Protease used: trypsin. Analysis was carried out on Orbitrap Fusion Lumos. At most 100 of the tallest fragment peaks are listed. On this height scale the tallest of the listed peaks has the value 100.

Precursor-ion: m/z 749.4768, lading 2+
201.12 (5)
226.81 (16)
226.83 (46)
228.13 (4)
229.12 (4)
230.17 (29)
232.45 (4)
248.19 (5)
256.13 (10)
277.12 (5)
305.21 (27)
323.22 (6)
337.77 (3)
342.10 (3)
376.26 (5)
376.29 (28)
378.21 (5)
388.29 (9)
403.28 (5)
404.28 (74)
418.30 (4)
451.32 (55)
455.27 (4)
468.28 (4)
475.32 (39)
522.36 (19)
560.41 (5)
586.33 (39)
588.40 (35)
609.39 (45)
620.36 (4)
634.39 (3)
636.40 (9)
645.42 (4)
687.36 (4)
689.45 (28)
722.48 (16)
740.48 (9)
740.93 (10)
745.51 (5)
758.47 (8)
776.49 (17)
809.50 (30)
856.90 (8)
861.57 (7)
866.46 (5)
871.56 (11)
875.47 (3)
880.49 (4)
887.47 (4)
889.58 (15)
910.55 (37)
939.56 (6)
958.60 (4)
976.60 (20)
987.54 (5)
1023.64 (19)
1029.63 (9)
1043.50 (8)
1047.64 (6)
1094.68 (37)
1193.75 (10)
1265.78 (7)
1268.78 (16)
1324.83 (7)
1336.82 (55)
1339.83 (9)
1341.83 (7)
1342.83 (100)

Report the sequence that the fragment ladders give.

The precursor ion (m/z 749.4768, charge 2+) has a neutral mass of 1496.939 Da.

y series, C-terminal end first, starting from the mass of water plus a proton (19.018):
y1 451.32: +432.30 = K(+304.21)
y2 522.36: +71.04 = A
y3 609.39: +87.03 = S
y4 722.48: +113.09 = L/I
y5 809.50: +87.02 = S
y6 910.55: +101.05 = T
y7 1023.64: +113.09 = L/I
y8 1094.68: +71.04 = A
From the last y ion to the intact peptide (MH+): 403.27 = V with the terminal +304.21

b fragments, read from the N-terminus, starting with one proton (1.007):
b1 404.28: +403.27 = V with the terminal +304.21
b2 475.32: +71.04 = A
b3 588.40: +113.08 = L/I
b4 689.45: +101.05 = T
b5 776.49: +87.04 = S
b6 889.58: +113.09 = L/I
b7 976.60: +87.02 = S
b8 1047.64: +71.04 = A
MH+ - H2O - last b ion: 432.30 = K(+304.21)

matched_peptide = [TMTpro]-VALTSLSAK[TMTpro]; calculated_mass = 1496.942 Da. The masses do not tell L from I, so that choice is not read from the ladders.

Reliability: 99%
Ion assignments:
  201.12 int(SL)
  305.21 intact tag
  376.29 a1
  404.28 b1
  451.32 y1
  475.32 b2
  522.36 y2
  560.41 a3
  588.40 b3
  609.39 y3
  689.45 b4
  722.48 y4
  740.48 precursor-H2O^2
  758.47 b5-H2O
  776.49 b5
  809.50 y5
  861.57 a6
  871.56 b6-H2O
  889.58 b6
  910.55 y6
  958.60 b7-H2O
  976.60 b7
  1023.64 y7
  1029.63 b8-H2O
  1047.64 b8
  1094.68 y8